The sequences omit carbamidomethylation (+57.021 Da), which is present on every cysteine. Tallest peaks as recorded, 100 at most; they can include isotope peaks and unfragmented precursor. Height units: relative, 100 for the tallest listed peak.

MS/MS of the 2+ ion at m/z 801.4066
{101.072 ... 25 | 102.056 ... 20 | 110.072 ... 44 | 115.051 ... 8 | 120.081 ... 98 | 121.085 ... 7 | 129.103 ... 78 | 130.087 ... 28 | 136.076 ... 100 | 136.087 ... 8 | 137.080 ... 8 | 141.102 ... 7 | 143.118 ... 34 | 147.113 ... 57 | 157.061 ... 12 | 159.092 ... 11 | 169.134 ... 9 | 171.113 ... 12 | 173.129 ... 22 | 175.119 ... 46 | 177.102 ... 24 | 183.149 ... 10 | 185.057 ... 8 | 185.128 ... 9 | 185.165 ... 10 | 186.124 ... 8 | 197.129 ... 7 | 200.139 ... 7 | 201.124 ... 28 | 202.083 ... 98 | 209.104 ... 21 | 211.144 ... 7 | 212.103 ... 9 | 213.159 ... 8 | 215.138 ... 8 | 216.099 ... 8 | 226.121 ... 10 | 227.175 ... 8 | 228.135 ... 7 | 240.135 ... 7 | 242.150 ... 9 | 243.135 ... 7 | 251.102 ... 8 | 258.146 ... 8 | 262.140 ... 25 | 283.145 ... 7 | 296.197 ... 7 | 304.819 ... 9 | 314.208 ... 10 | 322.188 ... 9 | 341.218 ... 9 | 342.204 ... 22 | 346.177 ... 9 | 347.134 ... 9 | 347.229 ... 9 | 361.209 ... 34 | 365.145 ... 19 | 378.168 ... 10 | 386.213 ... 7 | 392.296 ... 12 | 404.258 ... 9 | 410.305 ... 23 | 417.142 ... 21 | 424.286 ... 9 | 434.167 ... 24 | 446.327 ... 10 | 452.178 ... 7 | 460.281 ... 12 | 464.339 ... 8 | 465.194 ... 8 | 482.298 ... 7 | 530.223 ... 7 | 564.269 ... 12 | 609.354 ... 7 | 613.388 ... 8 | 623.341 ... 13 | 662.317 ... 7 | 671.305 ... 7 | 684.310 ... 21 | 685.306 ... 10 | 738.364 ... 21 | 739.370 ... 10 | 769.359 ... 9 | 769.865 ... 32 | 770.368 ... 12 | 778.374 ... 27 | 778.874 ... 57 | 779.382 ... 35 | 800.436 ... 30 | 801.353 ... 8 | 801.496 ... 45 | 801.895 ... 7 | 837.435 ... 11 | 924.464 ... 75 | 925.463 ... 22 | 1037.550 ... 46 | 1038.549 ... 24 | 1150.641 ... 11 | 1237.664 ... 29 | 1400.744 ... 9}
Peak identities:
y1 +K	147.113
y2 +D	262.140
y3 +V	361.209
y4 +V	460.281
y5 +Y	623.341
y6 +D	738.364
y7 +V	837.435
y8 +S	924.464
y9 +L	1037.550
y10 +L	1150.641
y11 +S	1237.664
y12 +Y	1400.744
b2 +SN	202.083
b3 +Y	365.145
b4 +S	452.178
y1-18	129.103
y1-17	130.087
b2-17	185.057
b3-18	347.134
b4-18	434.167
internal SLL-18	296.197
internal SLL	314.208
internal VDY	378.168
internal SVDY	465.194
immonium Y	136.076
immonium Y iso1	137.080
y6 iso1	739.370
y8 iso1	925.463
y9 iso1	1038.549
Peptide matches:
* SNYSLLSVDYVVDK	0.99
Elemental formula: C72H112N16O25 | Calculated mass: 1600.7985 Da | Mass error: +0.1 ppm | From protein: Sulfotransferase 2A1 (SULT2A1, Q06520) | Location: 229-242 | Protein's organism: Homo sapiens | Order taken from the database: S1-N2

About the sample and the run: In terms of species, the sample is from Homo sapiens. Sample details: material: liver tissue; method: LC-MS/MS, Q Exactive HF. The method of fragmentation was HCD.